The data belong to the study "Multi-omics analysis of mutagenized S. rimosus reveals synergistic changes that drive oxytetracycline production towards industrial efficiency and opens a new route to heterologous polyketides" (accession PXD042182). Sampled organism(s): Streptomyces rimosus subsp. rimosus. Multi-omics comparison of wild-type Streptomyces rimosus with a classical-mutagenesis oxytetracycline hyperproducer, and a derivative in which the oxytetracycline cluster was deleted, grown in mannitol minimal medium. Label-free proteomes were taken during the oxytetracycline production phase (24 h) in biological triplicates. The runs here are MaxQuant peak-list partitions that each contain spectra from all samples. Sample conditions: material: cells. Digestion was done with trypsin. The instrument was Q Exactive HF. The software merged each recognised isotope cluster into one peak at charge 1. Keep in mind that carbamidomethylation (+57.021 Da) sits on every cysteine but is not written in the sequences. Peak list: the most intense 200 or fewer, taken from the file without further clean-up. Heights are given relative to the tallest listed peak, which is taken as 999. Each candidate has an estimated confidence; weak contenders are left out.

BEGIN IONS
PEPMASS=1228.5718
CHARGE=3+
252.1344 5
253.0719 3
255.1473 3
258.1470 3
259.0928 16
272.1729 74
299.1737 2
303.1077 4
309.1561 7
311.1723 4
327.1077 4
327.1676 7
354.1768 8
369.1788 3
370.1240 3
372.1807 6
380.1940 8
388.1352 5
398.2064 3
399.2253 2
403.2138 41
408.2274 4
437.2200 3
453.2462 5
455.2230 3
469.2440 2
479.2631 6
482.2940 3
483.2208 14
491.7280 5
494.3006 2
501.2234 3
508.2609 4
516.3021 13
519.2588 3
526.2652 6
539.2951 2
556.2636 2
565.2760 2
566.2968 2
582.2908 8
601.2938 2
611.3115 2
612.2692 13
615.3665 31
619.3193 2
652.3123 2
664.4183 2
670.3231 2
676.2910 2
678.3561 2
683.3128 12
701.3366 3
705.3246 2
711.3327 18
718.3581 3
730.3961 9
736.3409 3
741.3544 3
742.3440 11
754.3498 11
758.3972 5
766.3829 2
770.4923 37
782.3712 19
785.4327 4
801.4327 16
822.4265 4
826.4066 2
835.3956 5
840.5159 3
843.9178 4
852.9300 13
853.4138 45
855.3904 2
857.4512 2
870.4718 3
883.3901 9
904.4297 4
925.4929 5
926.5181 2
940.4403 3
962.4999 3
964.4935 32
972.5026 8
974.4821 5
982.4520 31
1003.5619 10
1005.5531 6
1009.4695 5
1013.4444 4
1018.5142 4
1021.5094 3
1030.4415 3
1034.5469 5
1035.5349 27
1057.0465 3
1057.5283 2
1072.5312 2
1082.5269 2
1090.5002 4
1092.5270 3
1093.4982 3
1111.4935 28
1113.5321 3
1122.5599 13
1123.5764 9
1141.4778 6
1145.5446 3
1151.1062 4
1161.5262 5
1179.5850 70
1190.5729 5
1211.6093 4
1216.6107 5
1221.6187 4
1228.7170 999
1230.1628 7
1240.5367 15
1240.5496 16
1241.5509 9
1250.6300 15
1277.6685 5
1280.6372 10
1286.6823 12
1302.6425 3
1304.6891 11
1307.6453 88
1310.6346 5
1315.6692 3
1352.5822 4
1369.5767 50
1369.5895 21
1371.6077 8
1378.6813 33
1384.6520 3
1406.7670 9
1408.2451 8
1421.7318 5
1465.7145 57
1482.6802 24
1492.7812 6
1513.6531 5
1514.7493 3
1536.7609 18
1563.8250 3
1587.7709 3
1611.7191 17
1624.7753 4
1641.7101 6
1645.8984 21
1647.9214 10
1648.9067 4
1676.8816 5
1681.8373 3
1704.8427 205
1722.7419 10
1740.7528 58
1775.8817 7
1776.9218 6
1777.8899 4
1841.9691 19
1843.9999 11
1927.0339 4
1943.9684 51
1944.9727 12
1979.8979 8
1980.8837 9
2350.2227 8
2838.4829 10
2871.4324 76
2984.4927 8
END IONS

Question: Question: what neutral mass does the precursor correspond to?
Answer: 3682.694 Da, obtained as 3 × (m/z − 1.00728).

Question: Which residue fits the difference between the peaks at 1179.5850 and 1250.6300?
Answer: The gap is 71.0450, which matches alanine (A), residue mass 71.0371.

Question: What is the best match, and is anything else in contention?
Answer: VPQQEEAAEEEELEEPAAPAASAGAGSAYADVLMPR (0.99)

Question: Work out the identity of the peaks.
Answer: 1704.84 y18, 1307.65 y13, 272.17 y2, 1179.59 y11, 1740.75 b15, 1465.71 y15, 1943.97 y21, 1369.58 b12, 853.41 b8, 403.21 y3, 1378.68 y14, 964.49 y8, 615.37 y5, 982.45 b9, 1111.49 b10, 1035.53 y9, 1482.68 b13, 782.37 b7, 1536.76 y16, 711.33 b6, 1611.72 b14, 259.09 internal EE, 801.43 y7, 1240.54 b11, 1250.63 y12, 483.22 internal PQQE, 612.27 internal PQQEE, 516.30 y4, 1122.56 y10, 852.93 y18(2+), 1944.97 y21 iso1, 1722.74 b15-18, 1241.55 b11 iso1, 730.40 y6, 1979.90 b18, 582.29 b5, 354.18 internal PQQ, 972.50 y21(2+), 1775.88 y19, 327.17 internal PAAS, 479.26 internal PAAPAA, 372.18 internal EEL, 453.25 b4, 388.14 internal EEE, 835.40 b8-18, 843.92 y18-18(2+), 311.17 internal AAPA, 1018.51 y9-17, 408.23 internal PAAPA, 255.15 y2-17, 369.18 internal EPAA, 501.22 internal EEEL, 398.21 internal PAASA, 370.12 internal EEE-18, 1092.53 y23-18(2+), 1093.50 b10-18, 399.23 internal ADVL

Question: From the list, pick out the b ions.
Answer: b4, b5, b6, b7, b8, b9, b10, b11, b12, b13, b14, b15 and b18.

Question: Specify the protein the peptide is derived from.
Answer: DUF3071 domain-containing protein (SRIMR7_09955, A0ABY3YYT3), residues 272 to 307.